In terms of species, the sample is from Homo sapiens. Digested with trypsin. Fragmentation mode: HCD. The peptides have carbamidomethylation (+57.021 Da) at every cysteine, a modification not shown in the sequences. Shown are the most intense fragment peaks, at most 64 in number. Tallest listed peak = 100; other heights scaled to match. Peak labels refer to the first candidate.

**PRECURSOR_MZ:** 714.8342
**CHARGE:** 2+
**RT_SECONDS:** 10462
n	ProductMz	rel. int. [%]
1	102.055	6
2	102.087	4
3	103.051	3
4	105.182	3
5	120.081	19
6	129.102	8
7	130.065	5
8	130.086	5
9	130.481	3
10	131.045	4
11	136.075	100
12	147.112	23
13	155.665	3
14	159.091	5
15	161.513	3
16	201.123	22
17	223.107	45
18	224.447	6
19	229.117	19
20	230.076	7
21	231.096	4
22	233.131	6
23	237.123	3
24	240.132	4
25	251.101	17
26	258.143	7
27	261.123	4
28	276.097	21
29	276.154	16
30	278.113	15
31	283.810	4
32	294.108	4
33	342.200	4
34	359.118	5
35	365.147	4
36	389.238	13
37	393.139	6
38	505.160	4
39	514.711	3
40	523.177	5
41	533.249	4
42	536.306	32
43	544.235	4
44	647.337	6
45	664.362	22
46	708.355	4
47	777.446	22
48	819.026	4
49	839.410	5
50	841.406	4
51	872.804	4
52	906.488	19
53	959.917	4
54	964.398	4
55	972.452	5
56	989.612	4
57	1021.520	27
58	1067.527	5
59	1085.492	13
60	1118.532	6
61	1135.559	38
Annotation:
- Y immonium, 136.075
- y9, 1135.559
- y4, 536.306
- y8, 1021.520
- y1, 147.112
- y5, 664.362
- y6, 777.446
- b2-H2O, 276.097
- y7, 906.488
- F immonium, 120.081
- y2, 276.154
- internal YN, 278.113
- y3, 389.238
- y1-H2O, 129.102
- y2-H2O, 258.143
- internal ND, 230.076
- y9-NH3, 1118.532
- E immonium, 102.055
- internal YND, 393.139
- y5-NH3, 647.337
- b4, 523.177
- internal NDE, 359.118
- y1-NH3, 130.086
- b1, 131.045
- b2, 294.108
- a1, 103.051
Assignment: (+43.01)-SYNDELQFLEK [very high, 99%]
Modifications: carbamylation on the N-terminus
Theoretical neutral mass: 1427.6569 Da
Error: -2.1 ppm
Intensity explained: 64%
Organism: Homo sapiens
Measured neutral mass: 1427.654 Da